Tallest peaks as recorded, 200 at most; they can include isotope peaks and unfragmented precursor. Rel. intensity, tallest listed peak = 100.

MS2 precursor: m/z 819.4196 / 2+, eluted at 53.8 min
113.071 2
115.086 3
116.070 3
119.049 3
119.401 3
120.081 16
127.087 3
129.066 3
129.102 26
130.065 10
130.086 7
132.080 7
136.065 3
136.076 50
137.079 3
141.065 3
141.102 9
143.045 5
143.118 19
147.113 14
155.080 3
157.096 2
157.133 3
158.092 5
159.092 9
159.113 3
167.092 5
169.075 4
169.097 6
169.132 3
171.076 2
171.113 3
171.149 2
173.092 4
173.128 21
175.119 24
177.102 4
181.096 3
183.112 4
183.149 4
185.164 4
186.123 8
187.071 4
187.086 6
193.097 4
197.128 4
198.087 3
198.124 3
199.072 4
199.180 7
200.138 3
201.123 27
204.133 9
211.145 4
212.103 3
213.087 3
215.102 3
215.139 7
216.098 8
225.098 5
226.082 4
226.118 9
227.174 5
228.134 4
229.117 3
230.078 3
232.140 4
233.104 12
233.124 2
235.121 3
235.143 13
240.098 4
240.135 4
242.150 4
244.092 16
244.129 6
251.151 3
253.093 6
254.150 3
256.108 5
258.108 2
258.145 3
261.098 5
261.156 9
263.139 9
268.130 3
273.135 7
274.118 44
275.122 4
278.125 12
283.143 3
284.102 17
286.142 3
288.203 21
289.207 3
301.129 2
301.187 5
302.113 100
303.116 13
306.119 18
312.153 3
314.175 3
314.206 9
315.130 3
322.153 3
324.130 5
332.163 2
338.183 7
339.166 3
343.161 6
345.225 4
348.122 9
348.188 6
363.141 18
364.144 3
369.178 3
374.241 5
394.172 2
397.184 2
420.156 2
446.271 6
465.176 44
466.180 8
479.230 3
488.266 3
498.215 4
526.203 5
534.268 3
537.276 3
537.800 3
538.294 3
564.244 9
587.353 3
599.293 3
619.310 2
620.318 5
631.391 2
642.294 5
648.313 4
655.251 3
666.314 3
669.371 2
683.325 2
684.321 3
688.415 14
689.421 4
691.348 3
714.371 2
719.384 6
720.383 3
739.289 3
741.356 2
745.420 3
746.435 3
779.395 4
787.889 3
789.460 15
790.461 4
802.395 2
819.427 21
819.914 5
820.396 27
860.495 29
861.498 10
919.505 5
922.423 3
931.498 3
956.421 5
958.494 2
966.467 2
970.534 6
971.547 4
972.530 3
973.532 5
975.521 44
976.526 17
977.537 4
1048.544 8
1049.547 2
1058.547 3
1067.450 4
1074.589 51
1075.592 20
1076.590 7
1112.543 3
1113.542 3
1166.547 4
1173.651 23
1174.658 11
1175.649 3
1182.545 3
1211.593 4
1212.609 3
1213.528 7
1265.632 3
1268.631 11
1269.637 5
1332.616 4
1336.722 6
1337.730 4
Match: DWYVVDATGK[Carbamidomethyl]TLGR (confidence 0.75)
Observed mass: 1636.825 Da
Peaks accounted for:
| m/z | ion |
|---|---|
| 302.113 | b2 |
| 1074.589 | y10 |
| 136.076 | imm(Y) |
| 975.521 | y9 |
| 274.118 | a2 |
| 465.176 | b3 |
| 860.495 | y8 |
| 175.119 | y1 |
| 1173.651 | y11 |
| 1075.592 | y10 M+1 |
| 143.118 | int(LG-28) |
| 284.102 | b2-18 |
| 976.526 | y9 M+1 |
| 789.460 | y7 |
| 688.415 | y6 |
| 235.143 | int(YV-28) |
| 303.116 | b2 M+1 |
| 1174.658 | y11 M+1 |
| 861.498 | y8 M+1 |
| 159.092 | imm(W) |
| 263.139 | int(YV) |
| 564.244 | b4 |
| 466.180 | b3 M+1 |
| 215.139 | int(TL) |
| 1076.590 | y10 M+2 |
| 1336.722 | y12 |
| 446.271 | y4 |
| 158.092 | y1-17 |
| 790.461 | y7 M+1 |
| 977.537 | y9 M+2 |
| 187.071 | int(DA) |
| 345.225 | y3 |
| 173.092 | int(AT) |
| 275.122 | a2 M+1 |
| 232.140 | y2 |
| 1337.730 | y12 M+1 |
| 197.128 | int(TL-18) |
| 689.421 | y6 M+1 |
| 171.113 | int(LG) |
| 155.080 | int(AT-18) |
| 537.800 | y10(2+) |
| 137.079 | imm(Y) M+1 |
| 488.266 | y9(2+) |
| 215.102 | int(VD) |
| 286.142 | int(VDA) |
| 631.391 | y5 |
| 958.494 | y9-17 |

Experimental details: Source species: Escherichia coli. Protease: trypsin. Instrument: Q Exactive (fragmentation by HCD).